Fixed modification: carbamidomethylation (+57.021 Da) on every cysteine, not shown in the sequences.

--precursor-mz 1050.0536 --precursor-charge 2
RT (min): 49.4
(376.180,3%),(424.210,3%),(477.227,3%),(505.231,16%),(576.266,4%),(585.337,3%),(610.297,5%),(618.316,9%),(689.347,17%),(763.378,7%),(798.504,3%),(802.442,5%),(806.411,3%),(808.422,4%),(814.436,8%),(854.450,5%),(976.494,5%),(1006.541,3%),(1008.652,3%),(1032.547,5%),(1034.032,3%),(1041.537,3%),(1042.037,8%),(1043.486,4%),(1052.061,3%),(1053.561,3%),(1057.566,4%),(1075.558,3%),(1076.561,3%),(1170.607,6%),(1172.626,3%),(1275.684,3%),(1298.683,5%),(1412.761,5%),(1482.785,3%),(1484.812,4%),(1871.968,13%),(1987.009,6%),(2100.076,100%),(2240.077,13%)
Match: EVYFATISIVNVGGPQNYK
P(correct): 0.90
Alternatives: none
Modifications: none
Formula: C97H147N23O29
Calculated mass: 2098.0735 Da
Error: +9.1 ppm
Bond coverage: 6 of 18
Protein match: DUF3221 domain-containing protein (SAMN05444388_11147, A0A1M5TA85)
Protein positions: 55-73
Order not shown by the fragments: E1-Y3, F4-A5, T6-I7, S8-I9, N11-V12, G13-K19
Marked peaks: 610.297 is b5, 763.378 is y7, 806.411 is b7-H2O, 854.450 is y16²⁺, 976.494 is y9, 1006.541 is b9-H2O, 1041.537 is prec-NH3²⁺, 1042.037 is prec-NH3²⁺+i, 1075.558 is y10, 1076.561 is y10+i, 1275.684 is y12

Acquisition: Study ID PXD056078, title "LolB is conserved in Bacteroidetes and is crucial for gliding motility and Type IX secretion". Taxonomy: Flavobacterium johnsoniae. For digestion, trypsin was used. The instrument in this experiment was timsTOF Pro.